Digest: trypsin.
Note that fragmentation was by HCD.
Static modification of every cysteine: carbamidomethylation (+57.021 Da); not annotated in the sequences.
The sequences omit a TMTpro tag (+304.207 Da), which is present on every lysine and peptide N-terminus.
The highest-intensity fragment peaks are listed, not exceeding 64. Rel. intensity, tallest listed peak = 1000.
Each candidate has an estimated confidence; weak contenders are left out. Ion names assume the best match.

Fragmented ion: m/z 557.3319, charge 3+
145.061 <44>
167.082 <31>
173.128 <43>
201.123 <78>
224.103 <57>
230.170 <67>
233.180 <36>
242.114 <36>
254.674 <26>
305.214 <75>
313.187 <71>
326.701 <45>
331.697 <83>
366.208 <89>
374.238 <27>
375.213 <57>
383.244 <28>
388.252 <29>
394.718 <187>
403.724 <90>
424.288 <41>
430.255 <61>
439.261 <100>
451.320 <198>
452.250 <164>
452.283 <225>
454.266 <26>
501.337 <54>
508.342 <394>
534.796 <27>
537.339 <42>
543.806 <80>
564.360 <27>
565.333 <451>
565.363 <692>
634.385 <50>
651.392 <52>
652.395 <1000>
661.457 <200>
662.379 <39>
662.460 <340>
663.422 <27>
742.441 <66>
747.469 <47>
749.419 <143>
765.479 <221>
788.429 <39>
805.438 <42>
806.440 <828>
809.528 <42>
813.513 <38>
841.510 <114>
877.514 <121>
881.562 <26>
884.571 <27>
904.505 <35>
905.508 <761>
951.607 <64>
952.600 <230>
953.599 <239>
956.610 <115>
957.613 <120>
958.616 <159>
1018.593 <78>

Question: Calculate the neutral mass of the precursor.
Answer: Applying (m/z − 1.00728) × 3 yields 1668.974 Da.

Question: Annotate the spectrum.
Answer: [(451.320, "y1+ +K"), (508.342, "y2+ +G"), (254.674, "y2++"), (565.363, "y3+ +G"), (652.395, "y4+ +S"), (326.701, "y4++"), (765.479, "y5+ +L"), (383.244, "y5++"), (452.250, "b1+ +M(ox)"), (565.333, "b2+ +L"), (749.419, "b4+ +PS"), (806.440, "b5+ +G"), (905.508, "b6+ +V"), (1018.593, "b7+ +L"), (747.469, "y5-H2O+"), (374.238, "y5-H2O++"), (452.283, "y7-H2O++"), (501.337, "b2-CH4SO+"), (742.441, "b5-CH4SO+"), (788.429, "b5-H2O+"), (841.510, "b6-CH4SO+"), (537.339, "a2+"), (634.385, "a3+"), (877.514, "a6+"), (145.061, "internal SG"), (173.128, "internal LS-CO"), (201.123, "internal LS"), (224.103, "internal PSG-H2O"), (242.114, "internal PSG"), (454.266, "internal PSGVL"), (305.214, "whole tag")]

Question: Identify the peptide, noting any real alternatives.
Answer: M(ox)LPSGVLSGGK
Reliability: 0.99
Next best: -

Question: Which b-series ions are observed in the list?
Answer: b1, b2, b4, b5, b6 and b7.

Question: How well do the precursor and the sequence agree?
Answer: m/z (calc) = 557.3316; error = +0.5 ppm.